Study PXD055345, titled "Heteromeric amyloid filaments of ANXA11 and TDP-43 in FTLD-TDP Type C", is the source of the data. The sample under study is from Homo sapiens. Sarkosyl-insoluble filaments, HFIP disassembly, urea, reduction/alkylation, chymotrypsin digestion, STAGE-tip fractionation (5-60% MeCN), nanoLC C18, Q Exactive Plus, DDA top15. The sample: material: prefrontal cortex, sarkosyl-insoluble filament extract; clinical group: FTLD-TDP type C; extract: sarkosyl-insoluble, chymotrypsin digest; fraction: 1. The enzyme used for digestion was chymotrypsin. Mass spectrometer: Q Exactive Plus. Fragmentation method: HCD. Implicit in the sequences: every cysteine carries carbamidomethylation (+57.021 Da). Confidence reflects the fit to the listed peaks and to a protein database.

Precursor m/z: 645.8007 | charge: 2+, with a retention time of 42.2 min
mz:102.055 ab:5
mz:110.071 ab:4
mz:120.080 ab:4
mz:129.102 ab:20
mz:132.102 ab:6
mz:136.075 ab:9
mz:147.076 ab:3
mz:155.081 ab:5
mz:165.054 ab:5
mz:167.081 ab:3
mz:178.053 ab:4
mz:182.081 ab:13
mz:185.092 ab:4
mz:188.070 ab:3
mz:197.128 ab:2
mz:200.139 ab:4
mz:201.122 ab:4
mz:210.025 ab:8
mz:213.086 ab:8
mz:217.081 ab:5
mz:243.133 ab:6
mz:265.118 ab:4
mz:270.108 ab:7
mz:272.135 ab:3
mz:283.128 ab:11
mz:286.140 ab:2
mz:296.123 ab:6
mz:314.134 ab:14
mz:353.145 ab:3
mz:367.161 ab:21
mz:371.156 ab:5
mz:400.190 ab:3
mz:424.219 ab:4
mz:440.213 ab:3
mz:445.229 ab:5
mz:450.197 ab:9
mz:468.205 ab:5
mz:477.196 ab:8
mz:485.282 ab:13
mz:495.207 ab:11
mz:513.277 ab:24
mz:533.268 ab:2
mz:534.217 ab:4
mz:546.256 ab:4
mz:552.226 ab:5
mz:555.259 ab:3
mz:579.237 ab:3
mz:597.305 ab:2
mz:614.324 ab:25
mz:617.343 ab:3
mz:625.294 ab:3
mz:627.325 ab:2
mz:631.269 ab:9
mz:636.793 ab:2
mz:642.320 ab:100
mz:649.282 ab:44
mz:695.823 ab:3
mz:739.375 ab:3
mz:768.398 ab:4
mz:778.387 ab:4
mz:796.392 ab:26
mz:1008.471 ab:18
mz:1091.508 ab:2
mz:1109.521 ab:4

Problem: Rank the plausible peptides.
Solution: RDAGIEPGPDTY [0.99]

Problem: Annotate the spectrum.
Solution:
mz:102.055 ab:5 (E immonium)
mz:110.071 ab:4 (n/a)
mz:120.080 ab:4 (n/a)
mz:129.102 ab:20 (n/a)
mz:132.102 ab:6 (n/a)
mz:136.075 ab:9 (Y immonium)
mz:147.076 ab:3 (n/a)
mz:155.081 ab:5 (int. PG)
mz:165.054 ab:5 (n/a)
mz:167.081 ab:3 (n/a)
mz:178.053 ab:4 (n/a)
mz:182.081 ab:13 (y1)
mz:185.092 ab:4 (int. PD-CO)
mz:188.070 ab:3 (n/a)
mz:197.128 ab:2 (n/a)
mz:200.139 ab:4 (n/a)
mz:201.122 ab:4 (n/a)
mz:210.025 ab:8 (n/a)
mz:213.086 ab:8 (int. PD)
mz:217.081 ab:5 (int. DT)
mz:243.133 ab:6 (int. IE)
mz:265.118 ab:4 (y2-H2O)
mz:270.108 ab:7 (int. GPD)
mz:272.135 ab:3 (b2)
mz:283.128 ab:11 (y2)
mz:286.140 ab:2 (n/a)
mz:296.123 ab:6 (int. PDT-H2O)
mz:314.134 ab:14 (int. PDT)
mz:353.145 ab:3 (n/a)
mz:367.161 ab:21 (int. PGPD)
mz:371.156 ab:5 (int. GPDT)
mz:400.190 ab:3 (b4)
mz:424.219 ab:4 (n/a)
mz:440.213 ab:3 (n/a)
mz:445.229 ab:5 (n/a)
mz:450.197 ab:9 (n/a)
mz:468.205 ab:5 (int. PGPDT)
mz:477.196 ab:8 (y4-H2O)
mz:485.282 ab:13 (a5)
mz:495.207 ab:11 (y4)
mz:513.277 ab:24 (b5)
mz:533.268 ab:2 (n/a)
mz:534.217 ab:4 (y5-H2O)
mz:546.256 ab:4 (b11-H2O++)
mz:552.226 ab:5 (y5)
mz:555.259 ab:3 (b11++)
mz:579.237 ab:3 (n/a)
mz:597.305 ab:2 (n/a)
mz:614.324 ab:25 (a6)
mz:617.343 ab:3 (n/a)
mz:625.294 ab:3 (b6-NH3)
mz:627.325 ab:2 (n/a)
mz:631.269 ab:9 (y6-H2O)
mz:636.793 ab:2 (prec-H2O++)
mz:642.320 ab:100 (b6)
mz:649.282 ab:44 (y6)
mz:695.823 ab:3 (n/a)
mz:739.375 ab:3 (b7)
mz:768.398 ab:4 (a8)
mz:778.387 ab:4 (b8-H2O)
mz:796.392 ab:26 (b8)
mz:1008.471 ab:18 (b10)
mz:1091.508 ab:2 (b11-H2O)
mz:1109.521 ab:4 (b11)

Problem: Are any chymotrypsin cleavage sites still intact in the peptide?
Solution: No.